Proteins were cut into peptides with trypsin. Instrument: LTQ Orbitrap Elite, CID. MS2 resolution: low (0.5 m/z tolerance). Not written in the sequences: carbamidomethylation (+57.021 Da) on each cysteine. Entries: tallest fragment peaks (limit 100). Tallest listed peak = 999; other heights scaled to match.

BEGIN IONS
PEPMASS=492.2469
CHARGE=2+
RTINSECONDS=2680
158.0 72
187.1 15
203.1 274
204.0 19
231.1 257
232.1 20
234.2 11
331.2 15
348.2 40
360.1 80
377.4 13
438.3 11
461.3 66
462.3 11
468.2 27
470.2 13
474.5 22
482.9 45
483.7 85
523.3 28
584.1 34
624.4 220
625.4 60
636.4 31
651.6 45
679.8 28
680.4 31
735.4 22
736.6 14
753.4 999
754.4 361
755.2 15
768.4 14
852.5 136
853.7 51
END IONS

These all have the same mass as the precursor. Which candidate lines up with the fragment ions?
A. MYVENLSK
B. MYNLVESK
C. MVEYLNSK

MVEYLNSK, option C.

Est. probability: 99%
Assignments:
203.1: a2+
231.1: b2+
234.2: y2+
348.2: y3+
360.1: b3+
461.3: y4+
462.3: y4+ M+1
523.3: b4+
624.4: y5+
625.4: y5+ M+1
636.4: b5+
735.4: y6-H2O+
753.4: y6+
754.4: y6+ M+1
852.5: y7+